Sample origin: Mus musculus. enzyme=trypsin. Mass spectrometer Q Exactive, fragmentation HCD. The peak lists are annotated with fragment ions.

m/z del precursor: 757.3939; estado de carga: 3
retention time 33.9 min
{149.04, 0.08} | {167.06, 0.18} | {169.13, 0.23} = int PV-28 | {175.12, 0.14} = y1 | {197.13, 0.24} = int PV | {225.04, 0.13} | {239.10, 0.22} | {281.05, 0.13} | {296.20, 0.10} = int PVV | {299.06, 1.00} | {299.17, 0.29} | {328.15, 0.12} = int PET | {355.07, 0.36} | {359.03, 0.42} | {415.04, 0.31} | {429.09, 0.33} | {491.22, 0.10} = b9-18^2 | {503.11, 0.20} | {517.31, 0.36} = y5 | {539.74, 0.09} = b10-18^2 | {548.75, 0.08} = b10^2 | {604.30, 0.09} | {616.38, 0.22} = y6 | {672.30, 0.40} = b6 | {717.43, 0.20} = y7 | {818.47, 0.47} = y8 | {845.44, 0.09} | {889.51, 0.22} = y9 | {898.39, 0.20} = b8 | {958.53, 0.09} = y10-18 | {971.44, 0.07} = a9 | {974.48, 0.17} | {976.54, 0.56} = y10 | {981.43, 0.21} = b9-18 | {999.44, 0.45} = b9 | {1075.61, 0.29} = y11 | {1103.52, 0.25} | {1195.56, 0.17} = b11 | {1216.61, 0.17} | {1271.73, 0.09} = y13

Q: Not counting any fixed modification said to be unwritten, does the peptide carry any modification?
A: Nope.

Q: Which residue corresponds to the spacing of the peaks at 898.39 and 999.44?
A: Measured gap 101.05 versus residue mass 101.05: a match to threonine (T).

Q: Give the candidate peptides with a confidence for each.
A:
#1 EREEGAPETPVVSATTVGTLAR (confidence 0.99)

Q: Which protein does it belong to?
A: Plectin (Plec, Q9QXS1), residues 150 to 171.

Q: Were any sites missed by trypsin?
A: 1 altogether: after R2.